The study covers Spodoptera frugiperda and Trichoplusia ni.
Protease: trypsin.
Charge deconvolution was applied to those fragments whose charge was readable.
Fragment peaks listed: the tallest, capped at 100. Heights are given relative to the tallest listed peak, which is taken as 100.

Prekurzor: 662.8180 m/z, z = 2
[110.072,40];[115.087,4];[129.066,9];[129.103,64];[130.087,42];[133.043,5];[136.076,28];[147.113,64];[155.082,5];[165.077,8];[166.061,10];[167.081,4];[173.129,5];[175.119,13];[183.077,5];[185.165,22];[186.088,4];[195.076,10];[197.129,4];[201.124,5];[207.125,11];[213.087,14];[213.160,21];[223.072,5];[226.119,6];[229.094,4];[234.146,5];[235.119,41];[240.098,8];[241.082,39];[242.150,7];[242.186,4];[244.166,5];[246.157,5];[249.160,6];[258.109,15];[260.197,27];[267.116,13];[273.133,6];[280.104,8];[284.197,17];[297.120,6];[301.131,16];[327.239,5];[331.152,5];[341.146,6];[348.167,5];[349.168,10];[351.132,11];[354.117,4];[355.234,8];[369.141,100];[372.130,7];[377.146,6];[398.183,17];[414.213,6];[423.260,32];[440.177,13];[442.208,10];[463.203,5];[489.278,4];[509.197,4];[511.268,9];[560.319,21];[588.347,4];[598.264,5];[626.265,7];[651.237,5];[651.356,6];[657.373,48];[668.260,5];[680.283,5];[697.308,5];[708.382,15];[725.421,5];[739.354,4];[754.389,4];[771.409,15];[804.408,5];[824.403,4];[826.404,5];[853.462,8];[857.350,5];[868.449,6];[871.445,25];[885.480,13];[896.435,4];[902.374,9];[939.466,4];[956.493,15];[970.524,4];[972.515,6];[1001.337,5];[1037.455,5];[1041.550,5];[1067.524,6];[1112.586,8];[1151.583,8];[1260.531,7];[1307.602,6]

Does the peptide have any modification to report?
Yes. Mods: cyclisation to pyroglutamate on the N-terminus.

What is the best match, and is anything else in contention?
(pyro)-QEQANNPHYLK, probability 0.99

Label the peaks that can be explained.
110.072 → immonium H
129.103 → y1-H2O
130.087 → y1-NH3
136.076 → immonium Y
147.113 → y1
186.088 → int(AN)
207.125 → int(PH-CO)
213.087 → a2
223.072 → b2-H2O
229.094 → int(NN)
235.119 → int(PH)
240.098 → int(EQ-H2O)
241.082 → b2
242.186 → y2-H2O
258.109 → int(EQ)
260.197 → y2
273.133 → int(HY-CO)
301.131 → int(HY)
341.146 → a3
351.132 → b3-H2O
369.141 → b3
398.183 → int(PHY)
414.213 → int(HYL)
423.260 → y3
440.177 → b4
463.203 → int(NNPH)
511.268 → int(PHYL)
560.319 → y4
651.237 → b6-NH3
657.373 → y5
668.260 → b6
754.389 → y6-NH3
771.409 → y6
902.374 → b8
939.466 → y8-NH3
956.493 → y8
1067.524 → y9-NH3

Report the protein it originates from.
AP-3 complex subunit delta (LOC118262363, A0A9R0CUB8, Spodoptera frugiperda), residues 721 to 731; number of other genes with the same peptide: 2.

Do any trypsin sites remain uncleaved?
None present.